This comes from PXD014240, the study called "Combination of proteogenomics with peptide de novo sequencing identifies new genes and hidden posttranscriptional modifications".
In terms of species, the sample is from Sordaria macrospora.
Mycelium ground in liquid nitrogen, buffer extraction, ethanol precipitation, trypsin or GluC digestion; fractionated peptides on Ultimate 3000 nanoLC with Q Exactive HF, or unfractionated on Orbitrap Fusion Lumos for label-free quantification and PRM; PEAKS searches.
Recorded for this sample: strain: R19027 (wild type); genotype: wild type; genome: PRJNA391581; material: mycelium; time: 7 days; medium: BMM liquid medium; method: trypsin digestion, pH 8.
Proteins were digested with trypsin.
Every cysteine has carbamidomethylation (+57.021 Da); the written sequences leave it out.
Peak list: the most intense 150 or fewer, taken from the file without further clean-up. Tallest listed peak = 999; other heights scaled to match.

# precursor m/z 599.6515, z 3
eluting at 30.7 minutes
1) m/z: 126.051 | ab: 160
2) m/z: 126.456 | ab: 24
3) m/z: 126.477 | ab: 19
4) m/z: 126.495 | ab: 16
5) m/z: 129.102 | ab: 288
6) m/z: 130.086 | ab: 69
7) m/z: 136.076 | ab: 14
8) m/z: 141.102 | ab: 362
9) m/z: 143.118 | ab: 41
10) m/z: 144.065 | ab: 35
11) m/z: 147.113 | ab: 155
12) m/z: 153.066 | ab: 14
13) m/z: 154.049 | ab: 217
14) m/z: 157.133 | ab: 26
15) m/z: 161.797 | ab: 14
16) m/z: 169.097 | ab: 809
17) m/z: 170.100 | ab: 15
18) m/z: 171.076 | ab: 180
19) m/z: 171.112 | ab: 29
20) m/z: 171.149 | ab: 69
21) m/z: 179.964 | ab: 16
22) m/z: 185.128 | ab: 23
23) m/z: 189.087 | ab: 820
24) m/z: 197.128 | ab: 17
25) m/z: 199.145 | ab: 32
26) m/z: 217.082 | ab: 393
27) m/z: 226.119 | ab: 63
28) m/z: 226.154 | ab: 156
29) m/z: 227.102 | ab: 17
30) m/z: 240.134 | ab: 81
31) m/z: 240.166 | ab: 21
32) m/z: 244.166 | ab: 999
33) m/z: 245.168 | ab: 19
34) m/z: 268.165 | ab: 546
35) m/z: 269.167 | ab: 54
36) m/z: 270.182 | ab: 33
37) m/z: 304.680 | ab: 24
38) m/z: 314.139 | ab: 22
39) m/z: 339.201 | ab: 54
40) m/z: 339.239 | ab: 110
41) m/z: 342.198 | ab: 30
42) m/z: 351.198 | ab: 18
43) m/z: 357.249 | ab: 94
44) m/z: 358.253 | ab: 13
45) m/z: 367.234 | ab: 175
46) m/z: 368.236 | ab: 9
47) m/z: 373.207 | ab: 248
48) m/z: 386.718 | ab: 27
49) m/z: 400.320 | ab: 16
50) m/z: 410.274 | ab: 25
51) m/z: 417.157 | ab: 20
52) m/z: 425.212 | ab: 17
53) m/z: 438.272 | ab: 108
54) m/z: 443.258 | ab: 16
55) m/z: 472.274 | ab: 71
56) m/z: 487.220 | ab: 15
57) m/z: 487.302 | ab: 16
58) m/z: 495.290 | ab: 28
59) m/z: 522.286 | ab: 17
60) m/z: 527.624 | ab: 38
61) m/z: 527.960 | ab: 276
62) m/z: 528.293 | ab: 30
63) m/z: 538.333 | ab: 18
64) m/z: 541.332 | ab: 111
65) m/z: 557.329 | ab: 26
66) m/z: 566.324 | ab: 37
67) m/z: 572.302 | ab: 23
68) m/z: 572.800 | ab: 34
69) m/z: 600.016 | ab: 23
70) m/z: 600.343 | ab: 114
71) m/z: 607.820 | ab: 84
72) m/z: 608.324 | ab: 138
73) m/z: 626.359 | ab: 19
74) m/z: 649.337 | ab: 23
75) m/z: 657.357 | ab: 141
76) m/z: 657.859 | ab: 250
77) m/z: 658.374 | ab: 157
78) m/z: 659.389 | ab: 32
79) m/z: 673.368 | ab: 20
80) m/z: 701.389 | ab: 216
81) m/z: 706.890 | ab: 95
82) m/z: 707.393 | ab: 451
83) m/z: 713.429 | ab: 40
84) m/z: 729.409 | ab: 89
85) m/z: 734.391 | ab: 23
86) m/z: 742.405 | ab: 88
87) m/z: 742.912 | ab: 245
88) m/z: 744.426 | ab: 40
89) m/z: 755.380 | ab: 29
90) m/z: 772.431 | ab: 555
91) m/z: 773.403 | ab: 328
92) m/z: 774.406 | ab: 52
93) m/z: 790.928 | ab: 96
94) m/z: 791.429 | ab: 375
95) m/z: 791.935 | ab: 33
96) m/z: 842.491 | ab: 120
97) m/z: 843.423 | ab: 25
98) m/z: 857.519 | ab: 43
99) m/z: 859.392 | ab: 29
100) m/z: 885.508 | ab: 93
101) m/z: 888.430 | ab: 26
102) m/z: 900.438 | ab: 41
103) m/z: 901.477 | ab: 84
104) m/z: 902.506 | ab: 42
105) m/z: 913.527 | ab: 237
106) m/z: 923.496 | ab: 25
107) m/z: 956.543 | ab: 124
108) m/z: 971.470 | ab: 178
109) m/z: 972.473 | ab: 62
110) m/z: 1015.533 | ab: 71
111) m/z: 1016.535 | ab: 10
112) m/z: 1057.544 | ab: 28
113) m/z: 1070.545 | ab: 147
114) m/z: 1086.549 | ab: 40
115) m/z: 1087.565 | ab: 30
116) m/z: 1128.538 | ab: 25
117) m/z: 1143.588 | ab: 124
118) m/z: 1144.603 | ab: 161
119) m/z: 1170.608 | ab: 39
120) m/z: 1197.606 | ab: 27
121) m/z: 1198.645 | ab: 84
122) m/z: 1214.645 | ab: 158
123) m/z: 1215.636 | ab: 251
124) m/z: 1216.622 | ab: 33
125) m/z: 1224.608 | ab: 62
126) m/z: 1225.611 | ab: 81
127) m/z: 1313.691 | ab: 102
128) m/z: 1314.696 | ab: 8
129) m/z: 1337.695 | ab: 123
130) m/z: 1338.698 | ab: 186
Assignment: SEPAVVAGANKDTAELPK
Certainty: 99%
Modifications: none
Chemical formula: C77H129N21O28
Monoisotopic mass: 1795.9316 Da
Mass error: +0.6 ppm
Explained intensity: 40%
Protein match: MICOS complex subunit MIC60 (SMACR_01581, A0A8S9A589)
Order not fixed by the main ion series: S1-E2, G8-A9, N10-K11, A14-E15
Peak annotations: [(129.10, "y1-H2O"), (130.09, "y1-NH3"), (147.11, "y1"), (189.09, "a2"), (217.08, "b2"), (226.15, "y2-H2O"), (244.17, "y2"), (245.17, "y2 iso1"), (268.17, "int PAV"), (269.17, "int PAV iso1"), (270.18, "int AVV"), (314.14, "b3"), (339.24, "y3-H2O"), (357.25, "y3"), (358.25, "y3 iso1"), (367.23, "int PAVV"), (368.24, "int PAVV iso1"), (417.16, "int DTAE"), (438.27, "int PAVVA"), (495.29, "int PAVVAG"), (527.62, "y16^3+"), (557.33, "y5"), (572.30, "y11^2+"), (607.82, "y12^2+"), (657.36, "y13^2+"), (658.37, "y6"), (706.89, "y14^2+"), (742.41, "y15^2+"), (755.38, "y7-H2O"), (773.40, "y7"), (774.41, "y7 iso1"), (790.93, "y16^2+"), (1015.53, "y9"), (1016.54, "y9 iso1"), (1143.59, "y11"), (1197.61, "y12-NH3"), (1214.65, "y12"), (1313.69, "y13"), (1314.70, "y13 iso1")]
Probable second peptide in the scan: RVISSTGAIALEKVPEK (3+, m/z 600.02): y3 373.21, y4 472.27, b7 701.39, y6 729.41, b8 772.43, y7 842.49, b9 885.51, y8 913.53